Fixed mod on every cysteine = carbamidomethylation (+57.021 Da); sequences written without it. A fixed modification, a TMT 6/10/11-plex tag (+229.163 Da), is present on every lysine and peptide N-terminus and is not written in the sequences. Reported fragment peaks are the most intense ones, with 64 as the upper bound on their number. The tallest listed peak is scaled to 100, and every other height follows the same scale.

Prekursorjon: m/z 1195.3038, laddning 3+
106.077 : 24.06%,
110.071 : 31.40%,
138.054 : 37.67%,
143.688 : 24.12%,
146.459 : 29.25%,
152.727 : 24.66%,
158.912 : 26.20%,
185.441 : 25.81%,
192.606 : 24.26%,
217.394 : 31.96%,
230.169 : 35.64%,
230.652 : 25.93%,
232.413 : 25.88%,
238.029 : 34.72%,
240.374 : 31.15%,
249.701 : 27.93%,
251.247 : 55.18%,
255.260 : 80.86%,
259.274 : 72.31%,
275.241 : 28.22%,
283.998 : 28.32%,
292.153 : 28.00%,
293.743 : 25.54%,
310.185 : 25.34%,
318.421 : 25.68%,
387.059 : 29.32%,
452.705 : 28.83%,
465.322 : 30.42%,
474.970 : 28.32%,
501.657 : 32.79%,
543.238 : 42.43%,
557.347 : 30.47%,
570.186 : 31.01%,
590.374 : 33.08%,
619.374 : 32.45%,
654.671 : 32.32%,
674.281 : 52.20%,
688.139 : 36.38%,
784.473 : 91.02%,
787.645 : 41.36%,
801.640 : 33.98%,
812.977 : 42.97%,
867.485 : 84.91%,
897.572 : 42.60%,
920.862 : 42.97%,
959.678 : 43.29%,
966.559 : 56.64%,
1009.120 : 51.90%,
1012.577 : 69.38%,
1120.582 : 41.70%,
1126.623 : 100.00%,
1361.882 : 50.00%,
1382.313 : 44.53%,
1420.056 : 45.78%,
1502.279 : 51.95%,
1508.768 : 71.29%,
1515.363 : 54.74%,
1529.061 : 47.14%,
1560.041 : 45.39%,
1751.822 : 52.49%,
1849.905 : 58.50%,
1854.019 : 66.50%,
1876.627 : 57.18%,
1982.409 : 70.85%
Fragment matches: 619.374 is y3 +GWK; 310.185 is y3++; 867.485 is y5 +FT; 966.559 is y6 +V; 1508.768 is y12; 557.347 is b3 +VLD; 784.473 is b5 +NI; 897.572 is b6 +L; 1012.577 is b7 +D; 1126.623 is b8 +N; 543.238 is int(PSDSGV); 110.071 is immonium H; 230.169 is whole tag
Rank 1: VLDNILDNHSLGQAVWAPSDSGVVFTGWK
ID confidence: fairly high, 90%
Modified residues: only the fixed ones
Theoretical neutral mass: 3582.8877 Da
Precursor mass error: +0.5 ppm
Bonds covered: 9 of 28
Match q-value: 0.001
Protein match: Acylamino-acid-releasing enzyme (MGAL_10B084069, A0A8B6HG56)
Location: 217-245
Precursor neutral mass: 3582.890 Da

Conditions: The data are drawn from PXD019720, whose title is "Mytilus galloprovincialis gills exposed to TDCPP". organism=Mytilus galloprovincialis. Experimental condition: run type: fraction series; material: gills; mixed conditions: control, solvent control (acetone) and TDCPP 10 µg/L at 7 and 28 days; extract: high pH reversed-phase peptide fraction; fraction: fraction 7. Enzyme: trypsin. Data acquired on LTQ Orbitrap Elite.